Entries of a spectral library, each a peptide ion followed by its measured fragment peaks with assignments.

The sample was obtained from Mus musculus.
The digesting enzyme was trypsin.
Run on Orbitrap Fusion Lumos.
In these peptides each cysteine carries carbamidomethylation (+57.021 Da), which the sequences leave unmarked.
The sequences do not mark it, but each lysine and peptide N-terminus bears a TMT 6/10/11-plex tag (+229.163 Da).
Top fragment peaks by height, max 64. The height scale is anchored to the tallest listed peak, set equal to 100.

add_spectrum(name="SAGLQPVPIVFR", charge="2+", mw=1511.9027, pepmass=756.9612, peakList={
    120.081: (17, "Imm-F"),
    158.093: (10, "y1-NH3"),
    169.134: (16, "PV-CO internal"),
    173.150: 6,
    175.119: (46, "y1"),
    176.160: 9,
    183.150: (31, "PI-CO internal"),
    186.153: 7,
    188.160: 11,
    190.098: 7,
    197.129: (10, "PV internal"),
    211.145: (41, "PI internal"),
    219.150: (7, "VF-CO internal"),
    230.171: (91, "intact tag"),
    242.151: (6, "LQ internal"),
    247.145: (6, "VF internal"),
    248.181: 42,
    279.677: 4,
    289.208: (20, "a1"),
    294.182: (6, "PVP internal"),
    305.162: (16, "y2-NH3"),
    310.213: (28, "VPI internal"),
    317.203: (32, "b1"),
    322.188: (9, "y2"),
    325.188: (7, "QPV internal"),
    343.706: 9,
    360.245: (15, "a2"),
    376.277: 8,
    388.240: (18, "b2"),
    392.233: 6,
    404.230: (12, "y3-NH3"),
    407.266: (6, "PVPI internal"),
    421.257: (6, "y3"),
    433.298: 6,
    445.262: (62, "b3"),
    457.282: (5, "PIVF internal"),
    473.330: 7,
    516.299: 4,
    530.351: (26, "a4"),
    558.346: (53, "b4"),
    571.362: 4,
    575.373: 14,
    614.368: (18, "y5-NH3"),
    631.394: (26, "y5"),
    658.410: (16, "a5"),
    686.405: (100, "b5"),
    783.459: (8, "b6"),
    810.490: (4, "y7-NH3"),
    827.516: (36, "y7"),
    854.531: (10, "a7"),
    882.526: (21, "b7"),
    938.550: (6, "y8-NH3"),
    955.574: (8, "y8"),
    1069.660: 4,
    1125.679: (12, "y10"),
    1196.716: (12, "y11"),
    1283.750: 8,
    1284.752: 10,
    1338.769: 6,
    1340.774: 4,
    1354.786: 9,
    1355.786: 36,
    1356.788: 38,
    1358.795: 27
})
Reliability: 99%

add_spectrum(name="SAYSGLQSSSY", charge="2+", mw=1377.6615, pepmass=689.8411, peakList={
    136.076: (12, "Imm-Y"),
    143.118: (3, "GL-CO internal"),
    147.077: (5, "SS-CO internal"),
    153.066: 1,
    157.061: (6, "SS-H2O internal"),
    165.055: 6,
    170.093: 1,
    171.077: 2,
    171.113: (2, "GL internal"),
    173.150: 1,
    175.072: (4, "SS internal"),
    180.077: 2,
    181.061: 4,
    182.082: (20, "y1"),
    188.103: (1, "QS-CO internal"),
    198.088: (7, "QS-H2O internal"),
    199.072: 3,
    216.098: (3, "QS internal"),
    223.108: 6,
    226.083: 1,
    230.171: (10, "intact tag"),
    242.151: (2, "LQ internal"),
    244.093: 3,
    248.181: 4,
    250.083: 2,
    251.103: (7, "y2-H2O"),
    267.109: 2,
    268.094: 1,
    269.114: (13, "y2"),
    285.120: 1,
    289.208: (2, "a1"),
    301.245: 1,
    310.667: 7,
    317.203: (7, "b1"),
    320.125: 3,
    325.180: 1,
    338.136: (1, "y3-H2O"),
    339.177: 6,
    360.245: (4, "a2"),
    370.229: (1, "b2-H2O"),
    388.240: (18, "b2"),
    514.284: 1,
    523.309: (7, "a3"),
    551.304: (18, "b3"),
    610.342: (3, "a4"),
    620.326: (5, "b4-H2O"),
    638.336: (18, "b4"),
    649.352: 1,
    665.347: 1,
    667.363: (5, "a5"),
    677.347: (10, "b5-H2O"),
    694.356: 3,
    695.358: (100, "b5"),
    712.384: 1,
    762.436: 1,
    780.447: (23, "a6"),
    807.450: 1,
    808.442: (34, "b6"),
    825.468: 5,
    908.505: (3, "a7"),
    936.500: (9, "b7"),
    995.538: (1, "a8"),
    1005.522: (2, "b8-H2O"),
    1023.531: (2, "b8")
})
Reliability: 99%

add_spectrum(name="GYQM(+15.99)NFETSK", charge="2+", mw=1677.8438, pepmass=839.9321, peakList={
    120.081: (3, "Imm-F"),
    136.076: (6, "Imm-Y"),
    173.150: 6,
    175.119: 4,
    176.160: 7,
    186.153: 6,
    188.160: 10,
    229.167: 3,
    230.171: (100, "intact tag"),
    248.181: 20,
    259.197: (8, "a1"),
    260.205: 3,
    273.213: 3,
    287.192: (26, "b1"),
    289.163: 9,
    301.245: 3,
    376.277: (29, "y1"),
    404.190: 3,
    422.261: (52, "a2"),
    450.256: (36, "b2"),
    463.309: (30, "y2"),
    467.282: 7,
    493.298: 5,
    550.320: (24, "a3"),
    564.357: (29, "y3"),
    578.315: (42, "b3"),
    616.269: 4,
    618.367: 4,
    633.357: 5,
    661.352: (13, "b4-CH4SO"),
    693.400: (17, "y4"),
    704.357: 5,
    721.385: 9,
    730.373: 3,
    747.401: 7,
    765.406: 8,
    772.413: 21,
    775.395: (23, "b5-CH4SO"),
    775.456: 9,
    785.918: 3,
    799.419: 11,
    807.432: 3,
    807.874: 3,
    807.931: (59, "parent-CH4SO(2+)"),
    832.418: 4,
    894.469: 16,
    909.485: 3,
    922.464: (11, "b6-CH4SO"),
    937.487: (4, "y6-NH3"),
    951.502: 3,
    954.512: (13, "y6"),
    1009.513: 3,
    1023.511: 6,
    1037.547: (14, "y7-CH4SO"),
    1051.506: (18, "b7-CH4SO"),
    1065.542: 3,
    1152.552: (7, "b8-CH4SO"),
    1165.604: (4, "y8-CH4SO"),
    1239.589: (3, "b9-CH4SO"),
    1385.690: 9,
    1439.710: 5,
    1456.725: 8,
    1457.727: 20,
    1460.738: 14
})
Reliability: 99%

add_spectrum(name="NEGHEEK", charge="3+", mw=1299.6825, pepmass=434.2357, peakList={
    122.072: 2,
    136.076: 4,
    156.077: 2,
    158.093: 3,
    167.093: (9, "GH-CO internal"),
    173.150: 3,
    175.119: 9,
    176.160: 3,
    178.061: 2,
    186.153: 2,
    188.160: 3,
    195.088: (6, "GH internal"),
    229.167: 2,
    230.171: (47, "intact tag"),
    239.114: (3, "HE-CO internal"),
    247.197: 2,
    248.181: 3,
    267.109: (4, "HE internal"),
    306.120: (2, "EGH-H2O internal"),
    311.170: 5,
    312.177: 2,
    316.219: (7, "a1"),
    320.175: 37,
    324.131: (3, "EGH internal"),
    331.256: 2,
    334.172: (9, "b4(2+)"),
    337.163: 2,
    341.709: 2,
    344.214: (30, "b1"),
    345.198: 2,
    368.203: 2,
    371.233: 2,
    376.277: (35, "y1"),
    384.696: 2,
    385.230: 14,
    386.215: (5, "y4(2+)"),
    394.236: 17,
    397.207: 2,
    398.694: (3, "b5(2+)"),
    402.219: 3,
    412.195: 2,
    445.262: (23, "a2"),
    463.215: (2, "b6(2+)"),
    473.257: (54, "b2"),
    486.288: 3,
    487.309: (7, "y2-H2O"),
    490.283: 2,
    502.283: (8, "a3"),
    505.319: (30, "y2"),
    512.268: (2, "b3-H2O"),
    513.252: (3, "b3-NH3"),
    529.275: 2,
    530.278: (100, "b3"),
    611.327: 2,
    612.326: 3,
    614.337: 3,
    616.351: (10, "y3-H2O"),
    623.347: 2,
    630.337: 2,
    634.362: (29, "y3"),
    639.343: (9, "a4"),
    667.337: (7, "b4"),
    710.326: 3,
    712.336: 2
})
Reliability: 99%

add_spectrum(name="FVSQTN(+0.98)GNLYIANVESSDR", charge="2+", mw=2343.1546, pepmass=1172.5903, peakList={
    136.076: (9, "Imm-Y"),
    138.055: 6,
    158.093: (6, "y1-NH3"),
    172.072: (4, "GN internal"),
    173.150: 5,
    175.119: (45, "y1"),
    175.156: 3,
    176.160: 6,
    178.293: 4,
    186.088: (5, "AN internal"),
    186.124: 4,
    188.160: 10,
    230.171: (100, "intact tag"),
    240.135: 4,
    248.181: 3,
    249.160: (3, "LY-CO internal"),
    273.120: (5, "y2-NH3"),
    277.155: (7, "LY internal"),
    285.156: (8, "GNL internal"),
    287.099: (8, "N(+0.98)GN internal"),
    290.146: (6, "y2"),
    299.172: (4, "IAN internal"),
    317.147: (3, "SQT internal"),
    349.244: (42, "a1"),
    377.179: (4, "y3"),
    377.239: (79, "b1"),
    403.198: 4,
    447.183: (5, "y4-NH3"),
    448.220: (4, "GNLY internal"),
    448.313: (16, "a2"),
    464.211: (21, "y4"),
    476.308: (32, "b2"),
    501.230: 3,
    535.346: (4, "a3"),
    545.329: (5, "b3-H2O"),
    563.340: (18, "b3"),
    580.367: 7,
    593.254: (4, "y5"),
    596.315: 7,
    603.238: 4,
    663.403: (10, "a4"),
    673.388: (5, "b4-H2O"),
    691.399: (16, "b4"),
    692.322: (5, "y6"),
    764.452: (4, "a5"),
    789.338: (7, "y7-NH3"),
    792.447: (8, "b5"),
    806.364: (4, "y7"),
    877.402: (14, "y8"),
    907.473: (14, "b6"),
    964.494: (5, "b7"),
    990.485: (6, "y9"),
    1050.541: (4, "a8"),
    1078.537: (17, "b8"),
    1153.550: (4, "y10"),
    1163.622: (4, "a9"),
    1191.619: (9, "b9"),
    1266.634: (4, "y11"),
    1354.685: (6, "b10"),
    1363.650: (4, "y12-NH3"),
    1419.681: (4, "y13-H2O"),
    1420.675: (5, "y13-NH3"),
    1437.696: (45, "y13"),
    1552.730: (5, "y14")
})
Reliability: 99%